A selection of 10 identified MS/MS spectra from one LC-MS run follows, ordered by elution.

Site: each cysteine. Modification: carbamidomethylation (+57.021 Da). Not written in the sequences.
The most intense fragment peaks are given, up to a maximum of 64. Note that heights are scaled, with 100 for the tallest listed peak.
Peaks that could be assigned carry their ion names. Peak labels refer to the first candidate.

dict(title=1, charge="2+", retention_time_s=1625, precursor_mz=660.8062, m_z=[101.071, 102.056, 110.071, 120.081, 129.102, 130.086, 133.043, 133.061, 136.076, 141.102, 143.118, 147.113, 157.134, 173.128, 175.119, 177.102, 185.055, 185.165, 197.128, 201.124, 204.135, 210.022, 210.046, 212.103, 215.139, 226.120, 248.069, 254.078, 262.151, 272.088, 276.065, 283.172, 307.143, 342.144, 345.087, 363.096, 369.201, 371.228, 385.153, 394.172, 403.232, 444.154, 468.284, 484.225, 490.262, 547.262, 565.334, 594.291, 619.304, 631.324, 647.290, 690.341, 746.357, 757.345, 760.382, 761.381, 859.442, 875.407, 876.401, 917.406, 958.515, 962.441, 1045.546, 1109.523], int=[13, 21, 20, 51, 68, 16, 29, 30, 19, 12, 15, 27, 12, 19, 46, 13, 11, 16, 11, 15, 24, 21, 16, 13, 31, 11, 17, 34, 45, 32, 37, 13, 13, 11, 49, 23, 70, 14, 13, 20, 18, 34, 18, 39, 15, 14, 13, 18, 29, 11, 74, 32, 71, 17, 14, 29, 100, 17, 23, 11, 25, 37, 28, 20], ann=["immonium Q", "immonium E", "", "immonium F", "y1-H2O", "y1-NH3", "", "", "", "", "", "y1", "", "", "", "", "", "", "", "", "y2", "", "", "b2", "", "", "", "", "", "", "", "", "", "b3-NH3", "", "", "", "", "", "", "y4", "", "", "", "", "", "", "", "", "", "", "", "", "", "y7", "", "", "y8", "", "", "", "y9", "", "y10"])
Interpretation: NPFSDEEVAQGK, 0.90
Modifications: none | Cleavages seen: 7 of 11 | Measured neutral mass: 1319.598 Da

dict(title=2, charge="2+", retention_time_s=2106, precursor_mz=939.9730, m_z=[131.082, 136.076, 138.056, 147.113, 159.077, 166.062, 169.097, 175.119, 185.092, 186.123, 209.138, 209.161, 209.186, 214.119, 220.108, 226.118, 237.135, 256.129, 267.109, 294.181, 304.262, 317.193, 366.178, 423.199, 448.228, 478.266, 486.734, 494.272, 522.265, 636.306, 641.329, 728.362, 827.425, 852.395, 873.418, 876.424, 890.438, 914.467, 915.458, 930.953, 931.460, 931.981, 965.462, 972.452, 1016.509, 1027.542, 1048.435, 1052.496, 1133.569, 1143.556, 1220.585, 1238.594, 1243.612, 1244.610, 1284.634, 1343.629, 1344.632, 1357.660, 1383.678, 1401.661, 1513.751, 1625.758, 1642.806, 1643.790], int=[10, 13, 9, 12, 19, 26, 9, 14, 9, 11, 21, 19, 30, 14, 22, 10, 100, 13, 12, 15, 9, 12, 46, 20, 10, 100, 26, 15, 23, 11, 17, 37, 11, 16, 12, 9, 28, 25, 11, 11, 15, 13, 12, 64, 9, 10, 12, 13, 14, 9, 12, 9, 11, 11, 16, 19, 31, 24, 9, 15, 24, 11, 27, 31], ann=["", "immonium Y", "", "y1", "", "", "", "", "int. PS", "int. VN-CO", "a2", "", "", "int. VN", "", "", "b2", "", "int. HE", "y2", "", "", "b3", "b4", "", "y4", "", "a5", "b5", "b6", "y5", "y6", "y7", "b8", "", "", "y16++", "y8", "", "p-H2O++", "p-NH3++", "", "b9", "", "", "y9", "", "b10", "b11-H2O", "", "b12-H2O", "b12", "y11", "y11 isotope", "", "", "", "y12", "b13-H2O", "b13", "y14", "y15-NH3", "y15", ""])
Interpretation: VHEGVNTDISVSYPSFK, 0.99
Modifications: none | Cleavages seen: 14 of 16 | Measured neutral mass: 1877.931 Da

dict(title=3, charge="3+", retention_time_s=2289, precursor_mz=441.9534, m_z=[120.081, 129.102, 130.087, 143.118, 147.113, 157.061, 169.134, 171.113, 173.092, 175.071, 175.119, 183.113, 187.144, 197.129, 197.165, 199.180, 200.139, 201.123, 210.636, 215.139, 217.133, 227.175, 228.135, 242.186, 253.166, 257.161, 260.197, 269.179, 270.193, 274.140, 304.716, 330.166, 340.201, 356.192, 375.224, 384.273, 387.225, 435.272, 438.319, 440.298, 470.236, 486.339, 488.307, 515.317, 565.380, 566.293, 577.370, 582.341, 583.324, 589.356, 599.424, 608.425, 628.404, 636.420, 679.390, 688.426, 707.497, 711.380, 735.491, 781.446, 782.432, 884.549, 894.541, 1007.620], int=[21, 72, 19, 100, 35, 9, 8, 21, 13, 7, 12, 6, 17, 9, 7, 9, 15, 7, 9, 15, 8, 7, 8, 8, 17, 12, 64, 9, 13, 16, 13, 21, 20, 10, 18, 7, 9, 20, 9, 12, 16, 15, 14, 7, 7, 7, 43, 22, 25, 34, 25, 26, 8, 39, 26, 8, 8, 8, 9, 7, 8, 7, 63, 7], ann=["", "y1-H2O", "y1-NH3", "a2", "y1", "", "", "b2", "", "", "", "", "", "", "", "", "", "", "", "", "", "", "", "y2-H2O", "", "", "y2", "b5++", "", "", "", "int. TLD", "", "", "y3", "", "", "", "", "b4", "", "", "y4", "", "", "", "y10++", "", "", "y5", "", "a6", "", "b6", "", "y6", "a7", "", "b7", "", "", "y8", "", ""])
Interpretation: GLLRPVVTLDLK, 0.99
Modifications: none | Cleavages seen: 9 of 11 | Measured neutral mass: 1322.838 Da

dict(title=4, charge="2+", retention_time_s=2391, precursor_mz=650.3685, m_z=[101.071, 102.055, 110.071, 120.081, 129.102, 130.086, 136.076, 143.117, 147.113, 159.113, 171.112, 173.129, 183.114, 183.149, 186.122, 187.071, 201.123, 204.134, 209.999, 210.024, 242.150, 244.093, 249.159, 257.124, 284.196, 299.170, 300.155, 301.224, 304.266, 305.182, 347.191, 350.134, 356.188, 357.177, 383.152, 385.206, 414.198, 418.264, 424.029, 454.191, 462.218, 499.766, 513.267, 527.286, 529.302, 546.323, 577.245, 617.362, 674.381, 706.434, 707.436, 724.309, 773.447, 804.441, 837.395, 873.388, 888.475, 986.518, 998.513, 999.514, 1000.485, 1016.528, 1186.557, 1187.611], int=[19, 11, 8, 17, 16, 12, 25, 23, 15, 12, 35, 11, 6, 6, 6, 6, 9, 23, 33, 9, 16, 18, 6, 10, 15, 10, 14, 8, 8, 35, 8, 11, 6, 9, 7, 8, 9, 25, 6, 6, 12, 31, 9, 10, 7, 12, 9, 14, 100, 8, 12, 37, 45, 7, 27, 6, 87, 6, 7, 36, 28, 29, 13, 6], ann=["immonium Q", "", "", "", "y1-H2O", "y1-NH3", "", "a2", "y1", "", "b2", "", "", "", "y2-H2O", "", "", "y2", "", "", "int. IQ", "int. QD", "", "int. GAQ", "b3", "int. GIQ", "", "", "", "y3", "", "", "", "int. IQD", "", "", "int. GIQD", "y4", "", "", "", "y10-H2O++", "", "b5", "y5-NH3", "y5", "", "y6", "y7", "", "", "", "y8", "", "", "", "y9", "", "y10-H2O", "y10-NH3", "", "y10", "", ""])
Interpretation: LGIQDVGAQLTGK, 0.99
Modifications: none | Cleavages seen: 11 of 12 | Measured neutral mass: 1298.722 Da

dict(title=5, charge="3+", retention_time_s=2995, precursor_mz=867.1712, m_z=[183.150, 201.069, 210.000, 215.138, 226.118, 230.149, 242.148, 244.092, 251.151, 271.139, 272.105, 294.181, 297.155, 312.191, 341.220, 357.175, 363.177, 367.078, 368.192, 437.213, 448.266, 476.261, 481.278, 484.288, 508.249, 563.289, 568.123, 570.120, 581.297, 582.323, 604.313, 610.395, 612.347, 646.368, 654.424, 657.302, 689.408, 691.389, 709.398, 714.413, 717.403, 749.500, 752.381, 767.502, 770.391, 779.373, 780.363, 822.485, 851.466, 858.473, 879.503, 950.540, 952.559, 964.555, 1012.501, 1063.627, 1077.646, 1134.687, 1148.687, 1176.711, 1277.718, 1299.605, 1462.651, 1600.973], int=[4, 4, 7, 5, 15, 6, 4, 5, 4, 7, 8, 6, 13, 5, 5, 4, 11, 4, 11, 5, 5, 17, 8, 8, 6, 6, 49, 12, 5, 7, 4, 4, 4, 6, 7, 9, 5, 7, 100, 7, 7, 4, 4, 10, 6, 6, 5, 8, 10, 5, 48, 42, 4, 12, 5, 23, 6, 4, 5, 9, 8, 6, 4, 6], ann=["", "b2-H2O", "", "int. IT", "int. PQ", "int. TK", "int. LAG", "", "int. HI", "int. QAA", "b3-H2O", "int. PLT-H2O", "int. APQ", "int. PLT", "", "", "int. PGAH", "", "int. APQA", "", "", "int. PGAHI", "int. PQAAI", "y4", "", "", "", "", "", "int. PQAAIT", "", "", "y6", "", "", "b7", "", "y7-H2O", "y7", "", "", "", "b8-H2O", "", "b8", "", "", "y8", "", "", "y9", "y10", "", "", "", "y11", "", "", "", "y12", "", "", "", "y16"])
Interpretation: MSAPQAAITKPLTILLAGIPGAHISK, 0.90
Modifications: none | Cleavages seen: 11 of 25 | Measured neutral mass: 2598.492 Da

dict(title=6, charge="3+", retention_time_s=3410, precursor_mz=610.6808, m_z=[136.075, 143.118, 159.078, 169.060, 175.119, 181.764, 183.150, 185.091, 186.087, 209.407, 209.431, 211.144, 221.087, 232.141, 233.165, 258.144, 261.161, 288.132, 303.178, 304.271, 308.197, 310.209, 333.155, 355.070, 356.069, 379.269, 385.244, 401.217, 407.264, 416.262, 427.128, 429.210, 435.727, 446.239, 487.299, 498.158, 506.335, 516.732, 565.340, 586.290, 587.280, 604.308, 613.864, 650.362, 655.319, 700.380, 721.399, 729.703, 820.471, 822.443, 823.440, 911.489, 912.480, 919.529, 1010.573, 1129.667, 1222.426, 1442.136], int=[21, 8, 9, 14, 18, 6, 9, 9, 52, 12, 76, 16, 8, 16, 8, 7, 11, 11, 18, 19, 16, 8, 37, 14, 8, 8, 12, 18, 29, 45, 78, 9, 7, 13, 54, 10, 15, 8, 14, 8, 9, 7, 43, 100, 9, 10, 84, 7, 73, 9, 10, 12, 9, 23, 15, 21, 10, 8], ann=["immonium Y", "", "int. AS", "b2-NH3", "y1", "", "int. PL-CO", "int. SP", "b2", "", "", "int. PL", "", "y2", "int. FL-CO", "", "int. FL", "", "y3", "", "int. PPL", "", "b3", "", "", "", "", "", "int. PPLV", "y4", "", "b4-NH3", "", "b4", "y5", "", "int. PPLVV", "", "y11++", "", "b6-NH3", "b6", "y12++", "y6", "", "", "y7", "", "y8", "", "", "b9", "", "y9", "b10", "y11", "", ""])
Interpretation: ANFLASPPLVVAYALAGR, 0.99
Modifications: none | Cleavages seen: 14 of 17 | Measured neutral mass: 1829.021 Da

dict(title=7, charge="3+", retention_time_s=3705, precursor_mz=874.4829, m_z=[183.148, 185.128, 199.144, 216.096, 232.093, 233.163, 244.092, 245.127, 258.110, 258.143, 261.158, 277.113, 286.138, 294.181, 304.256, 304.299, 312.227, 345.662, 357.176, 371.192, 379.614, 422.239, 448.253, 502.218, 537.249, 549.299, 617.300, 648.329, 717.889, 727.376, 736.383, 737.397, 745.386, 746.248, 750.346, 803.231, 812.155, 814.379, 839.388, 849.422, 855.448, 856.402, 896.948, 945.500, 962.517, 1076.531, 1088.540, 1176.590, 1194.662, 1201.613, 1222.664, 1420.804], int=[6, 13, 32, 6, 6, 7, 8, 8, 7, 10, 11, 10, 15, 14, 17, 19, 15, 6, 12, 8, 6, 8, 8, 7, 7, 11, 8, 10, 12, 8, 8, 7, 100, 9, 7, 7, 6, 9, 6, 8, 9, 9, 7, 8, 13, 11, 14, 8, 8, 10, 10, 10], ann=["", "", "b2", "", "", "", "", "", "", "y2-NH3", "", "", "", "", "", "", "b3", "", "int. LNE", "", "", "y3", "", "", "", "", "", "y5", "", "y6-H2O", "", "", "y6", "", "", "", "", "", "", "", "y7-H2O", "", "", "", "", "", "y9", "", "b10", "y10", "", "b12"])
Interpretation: VVLFLNELEHILLNTQPPEFQK, 0.90
Modifications: none | Cleavages seen: 8 of 21 | Measured neutral mass: 2620.427 Da

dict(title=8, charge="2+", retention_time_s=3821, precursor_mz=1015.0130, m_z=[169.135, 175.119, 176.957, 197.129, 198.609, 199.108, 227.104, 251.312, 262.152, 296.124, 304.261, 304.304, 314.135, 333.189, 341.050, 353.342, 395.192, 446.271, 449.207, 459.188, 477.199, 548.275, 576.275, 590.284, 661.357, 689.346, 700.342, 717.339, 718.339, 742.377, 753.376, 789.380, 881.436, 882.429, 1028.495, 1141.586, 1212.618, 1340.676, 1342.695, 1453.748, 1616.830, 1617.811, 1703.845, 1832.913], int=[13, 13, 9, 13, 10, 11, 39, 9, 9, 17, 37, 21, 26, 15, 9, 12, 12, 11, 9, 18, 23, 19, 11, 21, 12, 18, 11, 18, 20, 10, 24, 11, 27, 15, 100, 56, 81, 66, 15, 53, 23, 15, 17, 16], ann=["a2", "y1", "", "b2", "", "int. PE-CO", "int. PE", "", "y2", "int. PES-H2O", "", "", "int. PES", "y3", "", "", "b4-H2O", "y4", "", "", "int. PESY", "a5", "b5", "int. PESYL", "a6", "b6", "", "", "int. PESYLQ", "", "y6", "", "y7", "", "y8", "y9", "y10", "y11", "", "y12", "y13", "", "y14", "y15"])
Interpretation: VPESYLQAIFQCFLASR, 0.99
Modifications: only the fixed ones | Cleavages seen: 14 of 16 | Measured neutral mass: 2028.011 Da

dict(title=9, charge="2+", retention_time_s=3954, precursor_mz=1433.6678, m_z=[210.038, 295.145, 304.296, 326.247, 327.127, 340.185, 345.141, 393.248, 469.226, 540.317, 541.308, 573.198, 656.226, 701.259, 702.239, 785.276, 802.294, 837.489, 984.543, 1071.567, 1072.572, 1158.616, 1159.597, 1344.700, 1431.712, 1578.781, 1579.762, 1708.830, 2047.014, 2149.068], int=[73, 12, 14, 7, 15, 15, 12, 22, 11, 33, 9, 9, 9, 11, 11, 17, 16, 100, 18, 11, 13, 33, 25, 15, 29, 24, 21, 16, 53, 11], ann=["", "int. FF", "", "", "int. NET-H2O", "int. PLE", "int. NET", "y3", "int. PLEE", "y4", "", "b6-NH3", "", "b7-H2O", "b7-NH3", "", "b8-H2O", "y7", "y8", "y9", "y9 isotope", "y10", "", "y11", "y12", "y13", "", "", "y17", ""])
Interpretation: MDGTANETPLEEFSWSSFPSIFFVK, 0.90
Modifications: none | Cleavages seen: 10 of 24 | Measured neutral mass: 2865.321 Da

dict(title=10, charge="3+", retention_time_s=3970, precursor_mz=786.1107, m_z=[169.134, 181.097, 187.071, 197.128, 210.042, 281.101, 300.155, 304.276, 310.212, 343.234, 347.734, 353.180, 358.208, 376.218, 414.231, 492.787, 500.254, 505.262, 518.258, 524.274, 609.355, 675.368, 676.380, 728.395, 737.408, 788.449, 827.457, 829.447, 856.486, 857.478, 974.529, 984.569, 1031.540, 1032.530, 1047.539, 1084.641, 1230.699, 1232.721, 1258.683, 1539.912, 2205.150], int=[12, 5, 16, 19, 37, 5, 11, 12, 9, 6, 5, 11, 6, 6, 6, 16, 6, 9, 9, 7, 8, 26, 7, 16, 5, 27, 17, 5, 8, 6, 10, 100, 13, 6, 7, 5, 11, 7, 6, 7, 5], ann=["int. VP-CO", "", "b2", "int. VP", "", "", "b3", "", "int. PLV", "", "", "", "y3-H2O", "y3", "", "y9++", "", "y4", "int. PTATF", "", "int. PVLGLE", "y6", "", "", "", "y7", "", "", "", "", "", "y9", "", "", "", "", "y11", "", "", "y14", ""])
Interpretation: DALPTATFPLVFVPVLGLEQTK, 0.90
Modifications: none | Cleavages seen: 9 of 21 | Measured neutral mass: 2355.310 Da

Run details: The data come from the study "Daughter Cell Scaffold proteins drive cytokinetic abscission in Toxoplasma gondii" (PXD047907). Species sampled: Toxoplasma gondii GT1. The digestion used trypsin. Tandem mass spectra were obtained on Q Exactive.